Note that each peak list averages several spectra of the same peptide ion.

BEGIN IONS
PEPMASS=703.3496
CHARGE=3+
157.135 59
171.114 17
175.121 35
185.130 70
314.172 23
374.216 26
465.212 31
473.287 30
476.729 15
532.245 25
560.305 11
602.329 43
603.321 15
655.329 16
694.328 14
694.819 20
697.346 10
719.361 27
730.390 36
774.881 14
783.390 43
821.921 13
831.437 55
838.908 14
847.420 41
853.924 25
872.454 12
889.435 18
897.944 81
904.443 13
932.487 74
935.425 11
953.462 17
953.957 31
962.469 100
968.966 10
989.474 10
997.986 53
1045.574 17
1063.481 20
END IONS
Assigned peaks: {"y1": 175.121, "y3": 374.216, "y4": 473.287, "y5": 602.329, "y6": 730.390, "y7": 831.437, "y8": 932.487, "y9": 1045.574, "y16++": 962.469, "y17++": 997.986, "b2": 185.130, "b8": 935.425, "b9": 1063.481, "y16-H2O++": 953.462, "y16-NH3++": 953.957, "y17-NH3++": 989.474, "a2": 157.135, "precursor-H2O+++": 697.346, "int(VA)": 171.114}
First choice: LAETQQQNQLTTQEVAQR with a sodium ion in place of a proton (+21.982 Da); the site is not settled, probability 99%

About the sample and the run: This one is from Escherichia coli. Fragmentation method: HCD.